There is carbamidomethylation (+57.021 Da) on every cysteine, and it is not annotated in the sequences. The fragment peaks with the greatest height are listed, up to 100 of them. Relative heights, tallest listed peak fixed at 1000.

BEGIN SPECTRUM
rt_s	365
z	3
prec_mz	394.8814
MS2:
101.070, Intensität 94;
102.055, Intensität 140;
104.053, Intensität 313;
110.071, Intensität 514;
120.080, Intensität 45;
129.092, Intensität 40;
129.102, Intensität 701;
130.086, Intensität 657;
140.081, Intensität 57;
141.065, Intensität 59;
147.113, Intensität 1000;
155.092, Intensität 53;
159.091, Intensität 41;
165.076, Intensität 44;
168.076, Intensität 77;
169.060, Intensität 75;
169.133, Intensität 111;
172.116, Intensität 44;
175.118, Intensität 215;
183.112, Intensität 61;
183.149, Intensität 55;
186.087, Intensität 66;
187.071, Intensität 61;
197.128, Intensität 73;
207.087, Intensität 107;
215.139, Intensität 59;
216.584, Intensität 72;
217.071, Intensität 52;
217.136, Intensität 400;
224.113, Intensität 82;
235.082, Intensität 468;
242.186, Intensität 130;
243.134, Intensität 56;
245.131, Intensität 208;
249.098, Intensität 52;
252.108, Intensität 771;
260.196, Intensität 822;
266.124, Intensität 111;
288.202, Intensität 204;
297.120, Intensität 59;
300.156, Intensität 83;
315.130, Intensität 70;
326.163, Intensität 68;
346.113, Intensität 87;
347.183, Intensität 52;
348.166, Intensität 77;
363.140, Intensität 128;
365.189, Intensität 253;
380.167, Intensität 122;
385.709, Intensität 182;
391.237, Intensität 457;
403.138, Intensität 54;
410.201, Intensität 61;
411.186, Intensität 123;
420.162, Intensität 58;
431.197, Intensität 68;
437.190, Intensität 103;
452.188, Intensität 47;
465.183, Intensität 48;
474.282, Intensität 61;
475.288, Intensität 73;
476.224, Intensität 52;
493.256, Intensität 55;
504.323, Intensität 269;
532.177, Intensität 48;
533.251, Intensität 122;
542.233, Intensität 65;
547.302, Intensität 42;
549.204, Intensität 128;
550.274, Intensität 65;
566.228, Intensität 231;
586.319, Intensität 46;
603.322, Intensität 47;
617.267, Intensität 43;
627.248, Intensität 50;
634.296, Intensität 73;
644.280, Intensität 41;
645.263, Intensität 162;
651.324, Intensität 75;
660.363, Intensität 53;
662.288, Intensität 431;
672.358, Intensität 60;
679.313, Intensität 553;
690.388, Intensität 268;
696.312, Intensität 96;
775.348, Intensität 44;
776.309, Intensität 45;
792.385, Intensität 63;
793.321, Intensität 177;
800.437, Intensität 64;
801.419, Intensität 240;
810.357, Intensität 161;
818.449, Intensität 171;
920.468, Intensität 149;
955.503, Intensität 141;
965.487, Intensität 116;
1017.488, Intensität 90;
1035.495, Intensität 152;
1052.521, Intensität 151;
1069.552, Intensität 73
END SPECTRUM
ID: LNHQGELMLK
ID confidence: 0.99
Mods: none
Theoretical neutral mass: 1181.6227 Da
Precursor mass error: -0.3 ppm
Precursor neutral mass: 1181.622 Da
Stretches of unproven order: none
Fragment ions: Imm-Q = 101.070, Imm-E = 102.055, Imm-M = 104.053, Imm-H = 110.071, y1-H2O = 129.102, y1-NH3 = 130.086, y1 = 147.113, internal-GE-H2O = 169.060, internal-QG = 186.087, internal-GE = 187.071, internal-EL-CO = 215.139, internal-LM-CO = 217.136, internal-NH-CO = 224.113, y2-H2O = 242.186, internal-EL = 243.134, internal-LM = 245.131, internal-NH = 252.108, y2 = 260.196, internal-HQ = 266.124, internal-QGE-H2O = 297.120, internal-GEL = 300.156, internal-QGE = 315.130, b3-H2O = 347.183, b3-NH3 = 348.166, b3 = 365.189, internal-NHQ = 380.167, y3 = 391.237, internal-GELM = 431.197, internal-NHQG = 437.190, internal-HQGE = 452.188, b4-NH3 = 476.224, b4 = 493.256, y4 = 504.323, b5-NH3 = 533.251, b5 = 550.274, a6 = 651.324, b6-NH3 = 662.288, b6 = 679.313, y6 = 690.388, y7-H2O = 800.437, y7-NH3 = 801.419, y7 = 818.449, y8 = 955.503, y9-NH3 = 1052.521, y9 = 1069.552

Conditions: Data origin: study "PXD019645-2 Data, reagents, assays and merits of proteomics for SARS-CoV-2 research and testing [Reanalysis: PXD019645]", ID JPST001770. Proteolysis: trypsin. Mass spectrometer: Orbitrap Fusion Lumos.